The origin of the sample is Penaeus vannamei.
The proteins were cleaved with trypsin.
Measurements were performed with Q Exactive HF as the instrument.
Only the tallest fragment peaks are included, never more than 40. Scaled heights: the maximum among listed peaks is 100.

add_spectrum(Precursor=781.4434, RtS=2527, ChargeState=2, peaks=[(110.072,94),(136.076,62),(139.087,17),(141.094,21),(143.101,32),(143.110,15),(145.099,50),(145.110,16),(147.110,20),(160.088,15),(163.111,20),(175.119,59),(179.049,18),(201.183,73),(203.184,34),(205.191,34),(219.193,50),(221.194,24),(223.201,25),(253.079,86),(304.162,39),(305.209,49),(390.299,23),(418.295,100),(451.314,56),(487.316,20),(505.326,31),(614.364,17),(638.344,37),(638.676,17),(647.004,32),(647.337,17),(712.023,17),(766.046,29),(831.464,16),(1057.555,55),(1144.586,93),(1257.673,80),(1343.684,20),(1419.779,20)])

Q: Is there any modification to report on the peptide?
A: Yes. Mods: an iTRAQ 8-plex tag on the N-terminus.

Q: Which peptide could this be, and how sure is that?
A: [iTRAQ8plex]-ISPEVVLSEER - secure, 99%

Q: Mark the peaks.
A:
y1	175.12
y2	304.16
a1	390.30
b1	418.30
b2-18	487.32
b2	505.33
y7	831.46
y9	1057.56
y10	1144.59

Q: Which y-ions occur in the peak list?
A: y1, y2, y7, y9 and y10.

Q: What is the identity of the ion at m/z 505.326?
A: Ion b2 is the peak at m/z 505.326: the first 2 residues (IS), charge 1+.